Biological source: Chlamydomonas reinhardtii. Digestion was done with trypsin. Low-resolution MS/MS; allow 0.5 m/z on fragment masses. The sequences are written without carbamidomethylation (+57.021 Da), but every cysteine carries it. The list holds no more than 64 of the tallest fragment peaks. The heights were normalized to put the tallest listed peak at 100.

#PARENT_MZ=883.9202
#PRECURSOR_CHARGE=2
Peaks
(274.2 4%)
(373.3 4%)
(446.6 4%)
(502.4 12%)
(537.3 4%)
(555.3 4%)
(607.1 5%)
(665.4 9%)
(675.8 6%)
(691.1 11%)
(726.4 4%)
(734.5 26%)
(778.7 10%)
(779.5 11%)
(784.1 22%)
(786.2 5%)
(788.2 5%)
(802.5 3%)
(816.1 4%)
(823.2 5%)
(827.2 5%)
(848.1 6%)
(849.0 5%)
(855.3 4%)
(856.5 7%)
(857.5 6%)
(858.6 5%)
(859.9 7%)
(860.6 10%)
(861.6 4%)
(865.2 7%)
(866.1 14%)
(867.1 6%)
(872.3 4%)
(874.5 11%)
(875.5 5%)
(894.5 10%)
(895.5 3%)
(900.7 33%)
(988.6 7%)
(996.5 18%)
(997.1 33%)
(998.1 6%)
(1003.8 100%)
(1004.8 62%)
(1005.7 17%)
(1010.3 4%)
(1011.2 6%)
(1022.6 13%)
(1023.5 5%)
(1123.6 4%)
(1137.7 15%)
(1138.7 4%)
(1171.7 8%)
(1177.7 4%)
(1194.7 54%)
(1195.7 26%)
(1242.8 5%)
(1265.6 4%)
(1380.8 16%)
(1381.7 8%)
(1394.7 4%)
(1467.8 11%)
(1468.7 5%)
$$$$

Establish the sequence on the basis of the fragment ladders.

The 2+ precursor ion, m/z 883.9202, has neutral mass 1765.826 Da.

Series: y; read from: C-terminus; start: water plus a proton (19.018):
y2 274.2: +255.2 = a gap that may be R + V (this step gives no order)
y3 373.3: +99.1 = V
y4 502.4: +129.1 = E
y5 665.4: +163.0 = Y
y6 779.5: +114.1 = N
y7 894.5: +115.0 = D
y8 1022.6: +128.1 = K/Q
y9 1137.7: +115.1 = D
y10 1194.7: +57.0 = G
y11 1380.8: +186.1 = W
y12 1467.8: +87.0 = S
Spacing between the final y ion and MH+: 299.0 = a gap that may be L/I + W (this step gives no order)

Start at 1.007 (a proton) and follow the b series from the N-terminus:
b? 988.6: +987.6 = a gap, left open
b? 1265.6: +277.0 = a gap that may be N + Y (this step gives no order)
b? 1394.7: +129.1 = E
Difference between MH+ less water and the last b ion: 354.1 = a gap, left open

So far the sequence reads [gap 299.0]SWGD(K/Q)DNYEV[gap 255.2], with masses in place of the unread parts.

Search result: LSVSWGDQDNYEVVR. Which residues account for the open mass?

299.0: LSV, 299.185 by calculation
255.2: VR, 255.170 by calculation
Its calculated mass is 1765.827 Da, and the precursor gives 1765.826.

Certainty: almost certain, 99%
Fragment assignments: y2+ = 274.2 | y3+ = 373.3 | y4+ = 502.4 | b5-H2O+ = 555.3 | y5+ = 665.4 | y11++ = 691.1 | y12++ = 734.5 | y6+ = 779.5 | y13++ = 784.1 | b8-NH3+ = 856.5 | y7+ = 894.5 | y7+ 13C = 895.5 | b9+ = 988.6 | y8+ = 1022.6 | y8+ 13C = 1023.5 | y9+ = 1137.7 | y9+ 13C = 1138.7 | y10-NH3+ = 1177.7 | y10+ = 1194.7 | y10+ 13C = 1195.7 | b11+ = 1265.6 | y11+ = 1380.8 | y11+ 13C = 1381.7 | b12+ = 1394.7 | y12+ = 1467.8 | y12+ 13C = 1468.7